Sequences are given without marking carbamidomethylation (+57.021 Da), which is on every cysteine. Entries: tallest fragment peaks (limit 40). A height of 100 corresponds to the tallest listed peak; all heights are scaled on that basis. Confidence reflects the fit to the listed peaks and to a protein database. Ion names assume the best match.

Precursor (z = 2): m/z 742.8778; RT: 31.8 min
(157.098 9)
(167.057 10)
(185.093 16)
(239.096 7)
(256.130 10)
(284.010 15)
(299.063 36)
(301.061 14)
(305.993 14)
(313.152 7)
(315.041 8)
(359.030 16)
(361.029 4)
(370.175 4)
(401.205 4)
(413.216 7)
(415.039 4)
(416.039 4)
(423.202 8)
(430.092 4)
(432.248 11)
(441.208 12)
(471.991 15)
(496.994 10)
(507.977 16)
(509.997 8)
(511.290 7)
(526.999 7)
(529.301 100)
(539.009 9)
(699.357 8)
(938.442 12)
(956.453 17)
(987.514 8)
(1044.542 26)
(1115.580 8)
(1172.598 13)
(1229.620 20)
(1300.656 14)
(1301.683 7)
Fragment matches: 432.248 is y4, 529.301 is y5 +P, 987.514 is y11, 1044.542 is y12 +G, 1115.580 is y13 +A, 1172.598 is y14 +G, 1229.620 is y15 +G, 1300.656 is y16 +A, 699.357 is y17++ +P, 185.093 is b2 +SP, 256.130 is b3 +A, 313.152 is b4 +G, 370.175 is b5 +G, 441.208 is b6 +A, 956.453 is b13, 511.290 is y5-H2O, 423.202 is b6-H2O, 938.442 is b13-H2O, 157.098 is a2, 413.216 is a6
Sequence: SPAGGAGGGSSGLPPSTK, almost certain, 99%
Chemical formula: C61H101N19O24 | Calculated monoisotopic mass: 1483.7267 Da | Error: +9.7 ppm | Cleavages seen: 9 of 17 | Species: Homo sapiens

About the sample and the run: The sample derives from Homo sapiens. Fragmentation | HCD.